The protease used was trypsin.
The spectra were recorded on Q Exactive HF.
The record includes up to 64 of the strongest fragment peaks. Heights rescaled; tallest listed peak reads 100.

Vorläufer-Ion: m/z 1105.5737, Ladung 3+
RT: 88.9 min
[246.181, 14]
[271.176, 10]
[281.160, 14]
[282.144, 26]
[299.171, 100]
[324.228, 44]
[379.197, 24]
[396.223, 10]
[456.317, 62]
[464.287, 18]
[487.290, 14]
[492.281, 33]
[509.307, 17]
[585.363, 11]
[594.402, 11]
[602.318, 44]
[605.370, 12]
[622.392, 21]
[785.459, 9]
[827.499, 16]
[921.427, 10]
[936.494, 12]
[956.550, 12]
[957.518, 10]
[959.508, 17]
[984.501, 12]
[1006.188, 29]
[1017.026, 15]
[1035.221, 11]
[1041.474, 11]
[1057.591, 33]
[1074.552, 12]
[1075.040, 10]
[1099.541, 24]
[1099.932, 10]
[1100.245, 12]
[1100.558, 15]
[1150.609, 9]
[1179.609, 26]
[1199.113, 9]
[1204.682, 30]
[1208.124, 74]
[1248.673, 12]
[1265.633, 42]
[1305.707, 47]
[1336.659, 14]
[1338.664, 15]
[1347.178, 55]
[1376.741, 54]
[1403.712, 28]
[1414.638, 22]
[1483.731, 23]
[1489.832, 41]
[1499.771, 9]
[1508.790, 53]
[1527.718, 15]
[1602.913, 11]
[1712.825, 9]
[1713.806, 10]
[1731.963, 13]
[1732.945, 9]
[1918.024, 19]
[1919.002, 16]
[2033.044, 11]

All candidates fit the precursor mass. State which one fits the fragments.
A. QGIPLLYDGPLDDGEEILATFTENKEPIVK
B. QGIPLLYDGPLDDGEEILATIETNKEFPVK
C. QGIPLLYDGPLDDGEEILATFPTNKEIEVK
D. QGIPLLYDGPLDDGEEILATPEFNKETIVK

Choose A, QGIPLLYDGPLDDGEEILATFTENKEPIVK.

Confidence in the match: 99%
Annotated peaks: 246.181 y2 | 271.176 a3 | 281.160 b3-18 | 282.144 b3-17 | 299.171 b3 | 324.228 internal-IPL | 379.197 b4-17 | 396.223 b4 | 456.317 y4 | 487.290 internal-PLLY | 492.281 b5-17 | 509.307 b5 | 585.363 y5 | 594.402 a6 | 602.318 internal-PLLYD | 605.370 b6-17 | 622.392 b6 | 785.459 b7 | 827.499 y7 | 956.550 y8 | 957.518 b9 | 959.508 y17^2 | 1006.188 y27^3 | 1017.026 y18^2 | 1057.591 y9 | 1074.552 y19^2 | 1150.609 b11-17 | 1179.609 y21^2 | 1199.113 y22-18^2 | 1208.124 y22^2 | 1265.633 y23^2 | 1305.707 y11 | 1338.664 y24-17^2 | 1347.178 y24^2 | 1376.741 y12 | 1403.712 y25^2 | 1489.832 y13 | 1499.771 y27-18^2 | 1508.790 y27^2 | 1602.913 y14 | 1712.825 b16 | 1731.963 y15 | 1918.024 y17 | 2033.044 y18